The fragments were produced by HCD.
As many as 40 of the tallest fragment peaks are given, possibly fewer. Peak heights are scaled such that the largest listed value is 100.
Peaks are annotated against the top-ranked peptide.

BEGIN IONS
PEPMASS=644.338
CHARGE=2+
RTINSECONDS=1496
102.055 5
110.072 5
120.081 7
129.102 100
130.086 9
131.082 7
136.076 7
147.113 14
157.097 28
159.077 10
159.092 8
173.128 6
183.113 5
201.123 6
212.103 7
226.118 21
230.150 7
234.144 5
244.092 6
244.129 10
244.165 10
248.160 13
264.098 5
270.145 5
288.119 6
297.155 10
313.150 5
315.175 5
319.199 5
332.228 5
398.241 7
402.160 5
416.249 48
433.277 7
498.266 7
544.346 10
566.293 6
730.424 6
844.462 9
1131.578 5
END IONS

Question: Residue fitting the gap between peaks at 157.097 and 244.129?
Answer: The difference is 87.032, which corresponds to serine (S), residue mass 87.032.

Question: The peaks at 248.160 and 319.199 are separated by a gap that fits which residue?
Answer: The distance between the peaks is 71.039, which fits the residue mass of alanine (A), 71.037.

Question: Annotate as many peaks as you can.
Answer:
  147.113 y1
  248.160 y2
  319.199 y3
  416.249 y4
  544.346 y5
  730.424 y6
  844.462 y7
  1131.578 y10
  566.293 y10++
  157.097 b1
  244.129 b2
  130.086 y1-NH3
  230.150 y2-H2O
  398.241 y4-H2O
  226.118 b2-H2O
  297.155 b3-H2O
  129.102 a1
  131.082 internal SA-CO
  159.077 internal SA
  244.092 internal EN
  270.145 internal PAT
  288.119 internal SAE
  402.160 internal SAEN
  102.055 imm. E
  159.092 imm. W

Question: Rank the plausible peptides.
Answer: [+43.0058]-ISAENWKPATK - confident

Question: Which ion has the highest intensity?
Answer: m/z 129.102, ion a1, the first residue (I), charge 1+, minus CO.

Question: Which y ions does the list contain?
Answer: y1, y2, y3, y4, y5, y6, y7 and y10.